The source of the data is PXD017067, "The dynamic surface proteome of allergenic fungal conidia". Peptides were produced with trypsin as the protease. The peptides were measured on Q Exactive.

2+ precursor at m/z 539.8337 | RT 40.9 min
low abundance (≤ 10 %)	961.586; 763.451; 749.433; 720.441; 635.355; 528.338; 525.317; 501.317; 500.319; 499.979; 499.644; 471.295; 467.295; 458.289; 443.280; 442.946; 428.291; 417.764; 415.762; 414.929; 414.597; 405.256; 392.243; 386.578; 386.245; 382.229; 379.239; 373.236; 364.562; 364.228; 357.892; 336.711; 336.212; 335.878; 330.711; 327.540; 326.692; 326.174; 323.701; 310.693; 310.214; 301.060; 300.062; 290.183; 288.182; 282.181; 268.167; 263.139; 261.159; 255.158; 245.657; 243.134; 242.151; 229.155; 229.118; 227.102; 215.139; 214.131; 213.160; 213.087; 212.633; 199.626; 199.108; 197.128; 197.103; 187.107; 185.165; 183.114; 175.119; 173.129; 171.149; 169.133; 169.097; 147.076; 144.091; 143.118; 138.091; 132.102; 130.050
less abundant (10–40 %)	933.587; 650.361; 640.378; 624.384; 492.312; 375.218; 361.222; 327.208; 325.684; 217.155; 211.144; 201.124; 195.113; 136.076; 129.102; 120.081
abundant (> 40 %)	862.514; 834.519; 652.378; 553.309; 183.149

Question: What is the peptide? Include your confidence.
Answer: GRLPEVPIVV
Chance of being right: 0.99
Lower-ranked matches: none

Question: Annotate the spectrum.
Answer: 197.103 b2-NH3; 214.131 b2; 217.155 y2; 310.214 internal VPI; 326.174 internal PEV; 326.692 b6²⁺; 375.218 b7²⁺; 525.317 a5; 553.309 b5; 624.384 a6; 635.355 b6-NH3; 652.378 b6; 749.433 b7; 834.519 a8; 862.514 b8; 933.587 a9; 961.586 b9

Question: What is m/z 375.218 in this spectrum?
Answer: The peak at m/z 375.218 is b7²⁺: the first 7 residues (GRLPEVP), charge 2+.